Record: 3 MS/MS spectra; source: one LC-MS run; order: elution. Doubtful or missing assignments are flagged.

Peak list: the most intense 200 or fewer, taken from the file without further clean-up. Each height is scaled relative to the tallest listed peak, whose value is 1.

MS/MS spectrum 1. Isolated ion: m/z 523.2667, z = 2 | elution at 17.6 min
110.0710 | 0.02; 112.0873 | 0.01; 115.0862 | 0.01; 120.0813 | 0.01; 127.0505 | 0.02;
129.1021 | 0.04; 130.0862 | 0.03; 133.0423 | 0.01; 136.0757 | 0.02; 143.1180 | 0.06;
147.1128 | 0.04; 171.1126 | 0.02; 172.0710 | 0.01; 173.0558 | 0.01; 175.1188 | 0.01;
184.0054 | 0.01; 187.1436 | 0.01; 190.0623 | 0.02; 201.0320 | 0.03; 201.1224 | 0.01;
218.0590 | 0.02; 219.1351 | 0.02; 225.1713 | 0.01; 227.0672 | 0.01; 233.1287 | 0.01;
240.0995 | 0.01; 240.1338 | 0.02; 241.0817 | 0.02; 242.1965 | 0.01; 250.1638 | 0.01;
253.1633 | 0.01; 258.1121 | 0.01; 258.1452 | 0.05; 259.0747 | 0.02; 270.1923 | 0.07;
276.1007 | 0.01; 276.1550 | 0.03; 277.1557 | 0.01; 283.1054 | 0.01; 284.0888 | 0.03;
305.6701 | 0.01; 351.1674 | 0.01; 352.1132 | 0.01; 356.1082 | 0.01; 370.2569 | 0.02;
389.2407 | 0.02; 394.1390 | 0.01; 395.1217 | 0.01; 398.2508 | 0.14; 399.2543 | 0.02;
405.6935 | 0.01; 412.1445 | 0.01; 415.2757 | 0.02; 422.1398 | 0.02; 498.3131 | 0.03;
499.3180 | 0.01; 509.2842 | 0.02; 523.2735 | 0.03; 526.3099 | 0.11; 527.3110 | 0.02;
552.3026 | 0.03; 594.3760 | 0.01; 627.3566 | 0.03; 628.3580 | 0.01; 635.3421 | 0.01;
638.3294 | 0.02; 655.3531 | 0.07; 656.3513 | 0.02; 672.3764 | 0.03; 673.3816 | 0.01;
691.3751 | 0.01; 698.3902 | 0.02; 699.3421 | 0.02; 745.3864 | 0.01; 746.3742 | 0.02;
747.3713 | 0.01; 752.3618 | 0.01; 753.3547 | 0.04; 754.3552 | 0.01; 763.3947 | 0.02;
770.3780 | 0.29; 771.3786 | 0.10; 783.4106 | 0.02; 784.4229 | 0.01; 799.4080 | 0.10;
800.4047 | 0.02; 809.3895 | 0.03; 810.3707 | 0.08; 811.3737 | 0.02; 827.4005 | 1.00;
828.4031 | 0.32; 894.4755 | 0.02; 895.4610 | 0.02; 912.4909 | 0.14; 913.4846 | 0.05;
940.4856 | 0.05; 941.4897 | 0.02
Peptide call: RLQQEDGIS
Confidence: confident
Annotated peaks: b7 = 827.4005, b7 isotope = 828.4031, b6 = 770.3780, a8 = 912.4909, b3 = 398.2508, b4 = 526.3099, a7 = 799.4080, b6 isotope = 771.3786, b7-NH3 = 810.3707, b2 = 270.1923, b5 = 655.3531, internal GI-CO = 143.1180, b8 = 940.4856, y3-H2O = 258.1452, b6-NH3 = 753.3547, a4 = 498.3131, a5 = 627.3566, b7-H2O = 809.3895, y3 = 276.1550, b7-NH3 isotope = 811.3737, b4 isotope = 527.3110, b3 isotope = 399.2543, y2 = 219.1351, a7 isotope = 800.4047, b5 isotope = 656.3513, b4-NH3 = 509.2842, b8 isotope = 941.4897, a3 = 370.2569, b5-NH3 = 638.3294, internal GI = 171.1126, internal DG = 173.0558, b6-H2O = 752.3618, a4 isotope = 499.3180, immonium R-NH3 = 112.0873, y3 isotope = 277.1557, b6-NH3 isotope = 754.3552, y2-H2O = 201.1224, b7-NH3++ = 405.6935, a5 isotope = 628.3580, a2 = 242.1965, b2-NH3 = 253.1633

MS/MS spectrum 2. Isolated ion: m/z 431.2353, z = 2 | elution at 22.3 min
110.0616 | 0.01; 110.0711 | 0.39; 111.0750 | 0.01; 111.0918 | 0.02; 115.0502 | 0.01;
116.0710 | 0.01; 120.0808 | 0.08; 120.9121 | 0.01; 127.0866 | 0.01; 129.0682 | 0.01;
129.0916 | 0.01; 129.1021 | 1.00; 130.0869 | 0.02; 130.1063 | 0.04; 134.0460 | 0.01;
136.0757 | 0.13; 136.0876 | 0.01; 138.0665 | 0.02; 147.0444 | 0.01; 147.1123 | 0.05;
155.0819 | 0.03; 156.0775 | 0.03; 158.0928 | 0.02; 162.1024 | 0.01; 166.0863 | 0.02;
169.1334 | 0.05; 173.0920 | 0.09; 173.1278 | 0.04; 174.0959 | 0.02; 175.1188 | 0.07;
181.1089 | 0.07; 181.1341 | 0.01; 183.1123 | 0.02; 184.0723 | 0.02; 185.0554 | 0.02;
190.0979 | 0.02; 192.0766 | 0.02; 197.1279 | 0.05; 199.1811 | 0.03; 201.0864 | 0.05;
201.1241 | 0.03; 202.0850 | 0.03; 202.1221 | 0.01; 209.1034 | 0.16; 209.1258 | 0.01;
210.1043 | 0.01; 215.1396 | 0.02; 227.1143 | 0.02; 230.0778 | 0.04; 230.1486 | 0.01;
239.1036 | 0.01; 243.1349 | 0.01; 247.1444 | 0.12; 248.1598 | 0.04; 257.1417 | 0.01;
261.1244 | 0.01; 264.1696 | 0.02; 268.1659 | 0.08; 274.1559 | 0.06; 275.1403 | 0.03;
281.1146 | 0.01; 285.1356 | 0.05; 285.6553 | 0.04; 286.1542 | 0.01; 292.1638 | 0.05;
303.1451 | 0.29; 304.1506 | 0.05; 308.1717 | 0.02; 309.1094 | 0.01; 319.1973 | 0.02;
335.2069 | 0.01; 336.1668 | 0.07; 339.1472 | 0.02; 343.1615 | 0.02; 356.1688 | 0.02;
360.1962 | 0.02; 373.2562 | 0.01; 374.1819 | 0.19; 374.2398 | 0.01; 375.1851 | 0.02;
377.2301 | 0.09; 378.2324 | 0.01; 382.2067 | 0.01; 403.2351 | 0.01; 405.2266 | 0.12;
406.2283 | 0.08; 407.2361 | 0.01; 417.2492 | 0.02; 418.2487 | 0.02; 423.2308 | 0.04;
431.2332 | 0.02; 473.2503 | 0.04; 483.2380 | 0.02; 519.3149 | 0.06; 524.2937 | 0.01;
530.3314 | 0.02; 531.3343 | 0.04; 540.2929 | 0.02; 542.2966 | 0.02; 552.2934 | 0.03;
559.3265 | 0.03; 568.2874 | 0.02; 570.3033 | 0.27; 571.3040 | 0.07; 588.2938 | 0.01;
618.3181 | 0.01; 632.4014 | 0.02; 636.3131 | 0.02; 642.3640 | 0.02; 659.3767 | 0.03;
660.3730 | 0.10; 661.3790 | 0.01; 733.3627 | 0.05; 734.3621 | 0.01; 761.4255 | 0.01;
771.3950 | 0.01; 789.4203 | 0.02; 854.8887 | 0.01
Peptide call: KYPVAHF
Confidence: confident
Annotated peaks: immonium H = 110.0711, y2 = 303.1451, y5 = 570.3033, y3 = 374.1819, immonium Y = 136.0757, internal PVAH = 405.2266, immonium F = 120.0808, internal PVA = 268.1659, y5 isotope = 571.3040, b2-H2O = 274.1559, b2 = 292.1638, y2 isotope = 304.1506, y6 = 733.3627, y2-H2O = 285.1356, y4 = 473.2503, y5++ = 285.6553, b2-NH3 = 275.1403, b5 = 559.3265, y1 = 166.0863, b5-NH3 = 542.2966, y3 isotope = 375.1851, precursor++ = 431.2332, internal VAH = 308.1717, a2 = 264.1696, y3-H2O = 356.1688, immonium H isotope = 111.0750, y5++ isotope = 286.1542, y6 isotope = 734.3621

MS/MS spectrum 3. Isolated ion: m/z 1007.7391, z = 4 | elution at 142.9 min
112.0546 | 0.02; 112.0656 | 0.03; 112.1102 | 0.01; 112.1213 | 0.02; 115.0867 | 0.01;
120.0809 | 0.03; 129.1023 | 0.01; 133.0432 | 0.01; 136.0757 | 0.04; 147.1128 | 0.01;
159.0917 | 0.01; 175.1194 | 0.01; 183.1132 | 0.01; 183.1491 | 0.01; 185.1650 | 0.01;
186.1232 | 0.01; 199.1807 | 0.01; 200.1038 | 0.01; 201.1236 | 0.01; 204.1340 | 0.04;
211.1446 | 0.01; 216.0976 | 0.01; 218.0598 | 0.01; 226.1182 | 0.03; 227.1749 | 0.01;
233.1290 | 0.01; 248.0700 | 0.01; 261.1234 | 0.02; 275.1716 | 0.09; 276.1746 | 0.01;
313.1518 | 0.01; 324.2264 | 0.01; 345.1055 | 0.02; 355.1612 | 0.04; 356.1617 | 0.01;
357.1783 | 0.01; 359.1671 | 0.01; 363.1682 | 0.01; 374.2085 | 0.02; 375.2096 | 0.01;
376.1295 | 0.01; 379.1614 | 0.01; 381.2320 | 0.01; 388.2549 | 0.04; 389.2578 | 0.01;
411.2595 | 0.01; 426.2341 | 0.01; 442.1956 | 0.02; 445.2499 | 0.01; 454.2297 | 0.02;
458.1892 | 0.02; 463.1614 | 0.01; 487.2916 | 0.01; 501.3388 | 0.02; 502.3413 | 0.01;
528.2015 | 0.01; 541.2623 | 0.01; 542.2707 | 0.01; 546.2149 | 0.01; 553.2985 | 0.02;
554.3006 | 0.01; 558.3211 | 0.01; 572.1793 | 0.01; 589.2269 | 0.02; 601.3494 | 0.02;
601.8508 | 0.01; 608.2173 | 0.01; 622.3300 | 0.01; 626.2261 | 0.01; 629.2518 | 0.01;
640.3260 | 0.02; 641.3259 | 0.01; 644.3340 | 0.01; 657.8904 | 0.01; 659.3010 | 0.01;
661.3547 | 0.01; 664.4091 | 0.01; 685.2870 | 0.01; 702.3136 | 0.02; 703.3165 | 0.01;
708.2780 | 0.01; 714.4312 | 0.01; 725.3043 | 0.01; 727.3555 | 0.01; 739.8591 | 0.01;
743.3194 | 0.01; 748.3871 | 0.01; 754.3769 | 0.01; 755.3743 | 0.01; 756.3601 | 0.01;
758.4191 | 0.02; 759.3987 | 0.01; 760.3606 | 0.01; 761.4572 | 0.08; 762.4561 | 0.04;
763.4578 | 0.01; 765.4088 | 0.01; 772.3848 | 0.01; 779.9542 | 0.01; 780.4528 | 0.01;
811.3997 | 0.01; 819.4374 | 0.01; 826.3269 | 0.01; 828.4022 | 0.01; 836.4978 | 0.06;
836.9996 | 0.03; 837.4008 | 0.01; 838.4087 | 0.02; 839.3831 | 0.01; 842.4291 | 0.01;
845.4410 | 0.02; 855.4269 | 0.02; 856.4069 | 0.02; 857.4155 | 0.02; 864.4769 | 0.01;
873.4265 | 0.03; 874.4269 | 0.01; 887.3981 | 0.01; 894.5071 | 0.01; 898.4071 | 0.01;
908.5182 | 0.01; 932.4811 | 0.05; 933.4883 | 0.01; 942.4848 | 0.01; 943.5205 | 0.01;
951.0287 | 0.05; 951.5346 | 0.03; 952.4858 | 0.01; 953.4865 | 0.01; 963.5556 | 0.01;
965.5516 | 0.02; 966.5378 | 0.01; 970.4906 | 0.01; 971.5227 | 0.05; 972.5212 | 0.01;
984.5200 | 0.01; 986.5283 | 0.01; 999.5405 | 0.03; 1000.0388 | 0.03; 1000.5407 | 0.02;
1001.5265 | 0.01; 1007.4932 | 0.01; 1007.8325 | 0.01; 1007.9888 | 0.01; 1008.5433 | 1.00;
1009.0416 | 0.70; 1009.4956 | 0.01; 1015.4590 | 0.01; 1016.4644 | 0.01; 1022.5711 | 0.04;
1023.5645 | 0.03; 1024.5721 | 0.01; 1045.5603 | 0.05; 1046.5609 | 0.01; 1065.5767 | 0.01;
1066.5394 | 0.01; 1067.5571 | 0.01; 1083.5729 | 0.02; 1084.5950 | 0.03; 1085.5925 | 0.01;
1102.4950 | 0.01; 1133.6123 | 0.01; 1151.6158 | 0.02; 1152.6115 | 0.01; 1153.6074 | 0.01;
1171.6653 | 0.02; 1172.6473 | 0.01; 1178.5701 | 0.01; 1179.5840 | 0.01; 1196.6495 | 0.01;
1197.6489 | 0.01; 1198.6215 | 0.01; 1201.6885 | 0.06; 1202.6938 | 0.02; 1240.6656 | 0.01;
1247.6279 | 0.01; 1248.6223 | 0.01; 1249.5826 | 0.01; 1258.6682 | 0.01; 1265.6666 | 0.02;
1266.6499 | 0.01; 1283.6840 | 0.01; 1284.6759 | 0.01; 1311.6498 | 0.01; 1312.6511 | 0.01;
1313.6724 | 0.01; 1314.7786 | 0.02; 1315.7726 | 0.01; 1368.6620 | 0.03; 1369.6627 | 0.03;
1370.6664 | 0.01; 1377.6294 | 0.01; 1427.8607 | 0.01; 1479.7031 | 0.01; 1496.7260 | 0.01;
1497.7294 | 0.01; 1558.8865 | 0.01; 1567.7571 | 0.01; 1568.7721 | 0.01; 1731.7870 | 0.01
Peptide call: ILTN[Deamidated]NSQTPILSPQEVVSC[Carbamidomethyl]SQYAQGC[Carbamidomethyl]EGGFPYLIAGK
Confidence: tentative
Alternatives: ILTNN[Deamidated]SQTPILSPQEVVSC[Carbamidomethyl]SQYAQGC[Carbamidomethyl]EGGFPYLIAGK (tentative); ILTNNSQ[Deamidated]TPILSPQEVVSC[Carbamidomethyl]SQYAQGC[Carbamidomethyl]EGGFPYLIAGK (doubtful)
Annotated peaks, taking the likeliest candidate: y3 = 275.1716, y7 = 761.4572, immonium Y = 136.0757, y10 = 1022.5711, y2 = 204.1340, internal PQE = 355.1612, y7 isotope = 762.4561, y4 = 388.2549, y13 = 1368.6620, y13 isotope = 1369.6627, b8 = 873.4265, immonium F = 120.0809, internal PYL = 374.2085, y11 = 1151.6158, internal PQEV = 454.2297, b8-H2O = 855.4269, b8-NH3 = 856.4069, b10 = 1083.5729, y9 = 965.5516, a8 = 845.4410, internal PQEVV = 553.2985, y5 = 501.3388, internal SPQE = 442.1956, b8-NH3 isotope = 857.4155, b12-H2O = 1265.6666, internal PQEVVS = 640.3260, b8 isotope = 874.4269, y1-H2O = 129.1023, a2 = 199.1807, b2 = 227.1749, y11 isotope = 1152.6115, y1 = 147.1128, immonium C(cam) = 133.0432, y7++ = 381.2320, b11 = 1196.6495, b12-NH3 = 1266.6499, y13 2nd isotope = 1370.6664, y8 = 908.5182, b12 = 1283.6840, y15 = 1567.7571, y3 isotope = 276.1746, y14-NH3 = 1479.7031, y14 = 1496.7260, y12 = 1311.6498, internal PYLI = 487.2916, y2-H2O = 186.1232, y15 isotope = 1568.7721, internal PILS = 411.2595, internal PQE isotope = 356.1617, b10-NH3 = 1066.5394, b11 isotope = 1197.6489, b7 = 772.3848, internal LSPQ = 426.2341, y11 2nd isotope = 1153.6074, y7 2nd isotope = 763.4578, y14 isotope = 1497.7294, y4 isotope = 389.2578, y12 isotope = 1312.6511, internal PQEVVS isotope = 641.3259, y6 = 664.4091, a9 = 942.4848, internal QYA = 363.1682, b9 = 970.4906, internal SPQ = 313.1518, y5 isotope = 502.3413, y14-H2O++ = 739.8591, internal PYL isotope = 375.2096, internal PIL = 324.2264, internal SC[Carbamidomethyl]SQ = 463.1614, b7-H2O = 754.3769, b7-H2O isotope = 755.3743, internal PQEVV isotope = 554.3006, b9-H2O = 952.4858, b9-H2O isotope = 953.4865, internal SQY = 379.1614, b6 = 644.3340, internal C[Carbamidomethyl]SQ = 376.1295, y11-H2O = 1133.6123, internal QEV = 357.1783

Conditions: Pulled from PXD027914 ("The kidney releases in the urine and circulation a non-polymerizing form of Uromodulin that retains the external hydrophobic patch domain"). The sample was taken from Homo sapiens. Recorded for this sample: material: urine; method: Orbitrap Exploris 480, FAIMS 3 compensation voltages, 180 min gradient. Proteolysis was carried out with trypsin. Note that fragmentation was by HCD.